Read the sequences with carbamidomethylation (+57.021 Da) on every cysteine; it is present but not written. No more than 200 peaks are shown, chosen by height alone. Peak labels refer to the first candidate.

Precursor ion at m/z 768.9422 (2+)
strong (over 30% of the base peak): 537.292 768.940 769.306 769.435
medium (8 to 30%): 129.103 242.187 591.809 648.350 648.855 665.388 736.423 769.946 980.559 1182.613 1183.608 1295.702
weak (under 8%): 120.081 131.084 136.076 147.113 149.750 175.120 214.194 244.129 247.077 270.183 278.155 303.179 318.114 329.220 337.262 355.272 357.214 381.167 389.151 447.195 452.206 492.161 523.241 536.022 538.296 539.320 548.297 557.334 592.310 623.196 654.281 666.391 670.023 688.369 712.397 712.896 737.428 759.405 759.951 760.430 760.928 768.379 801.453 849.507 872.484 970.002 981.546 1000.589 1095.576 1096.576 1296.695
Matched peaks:
ion	m/z
y_1+	175.120
y_2+	303.179
y_4+	537.292
y_5+	665.388
y_6+	736.423
y_7+	849.507
y_8+	980.559
y_9+	1095.576
y_9++	548.297
y_10+	1182.613
y_10++	591.809
y_11+	1295.702
y_11++	648.350
y_12++	712.397
b_2+	242.187
b_3+	355.272
b_5+	557.334
b_6+	688.369
b_7+	801.453
b_8+	872.484
b_9+	1000.589
b_3-H2O+	337.262
b_5-H2O+	539.320
a_2+	214.194
parent-NH3++	760.430
parent++	768.940
int. DM	247.077
int. KLS	329.220
int. LSDM	447.195
y_4+ isotope	538.296
y_10++ isotope	592.310
y_11++ isotope	648.855
y_5+ isotope	666.391
y_12++ isotope	712.896
y_6+ isotope	737.428
parent-NH3++ isotope	760.928
y_9+ isotope	1096.576
y_10+ isotope	1183.608
y_11+ isotope	1296.695
Likeliest peptide: LKLSDMLAKPHQR
Reliability: very strong, 99%
Modified residues: none
Precursor mass error: +6.0 ppm
Intensity explained: 66%
Protein match: Pleckstrin homology domain-containing family G member 5 (PLEKHG5, O94827)
Residues: 475-487
Neutral mass: 1535.870 Da

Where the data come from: In terms of species, the sample is from Homo sapiens. The peptides come from proteins digested with trypsin. MS/MS fragmentation: HCD.